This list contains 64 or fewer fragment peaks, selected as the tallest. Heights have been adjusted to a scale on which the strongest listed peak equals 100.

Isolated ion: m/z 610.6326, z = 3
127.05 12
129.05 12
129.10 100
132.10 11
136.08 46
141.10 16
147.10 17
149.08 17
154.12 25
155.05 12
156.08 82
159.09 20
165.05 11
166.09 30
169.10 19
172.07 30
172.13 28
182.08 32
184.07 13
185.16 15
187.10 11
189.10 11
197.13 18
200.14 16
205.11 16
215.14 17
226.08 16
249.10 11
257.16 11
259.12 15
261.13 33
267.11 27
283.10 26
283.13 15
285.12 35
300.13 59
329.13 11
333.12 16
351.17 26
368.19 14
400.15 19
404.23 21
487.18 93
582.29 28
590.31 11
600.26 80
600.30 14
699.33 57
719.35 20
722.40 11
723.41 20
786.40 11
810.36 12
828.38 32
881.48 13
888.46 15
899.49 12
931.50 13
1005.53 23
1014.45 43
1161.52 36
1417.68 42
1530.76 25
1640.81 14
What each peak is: y1 (156.08), y2 (285.12), y3 (400.15), y4 (487.18), y5 (600.26), y6 (699.33), y7 (828.38), y8 (1014.45), y9 (1161.52), y12 (1417.68), y13 (1530.76), b2 (172.07), b3 (300.13), y2-H2O (267.11), y7-H2O (810.36), y14-H2O (1640.81), b2-NH3 (155.05), b3-NH3 (283.10), AK internal (200.14), GAK internal (257.16), GAKF internal (404.23), imm(W) (159.09)
Peptide call: GNQIGAKFWEVISDEH
Posterior probability: 99%
Other candidates: n/a
Molecular formula: C82H120N22O26 | Share of listed intensity explained: 49%

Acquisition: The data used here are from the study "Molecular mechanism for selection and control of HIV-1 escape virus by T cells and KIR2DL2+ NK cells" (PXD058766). Organisms in this study: Homo sapiens and Human immunodeficiency virus 1. The workflow contained no protease digestion step. Instrument: Q Exactive HF.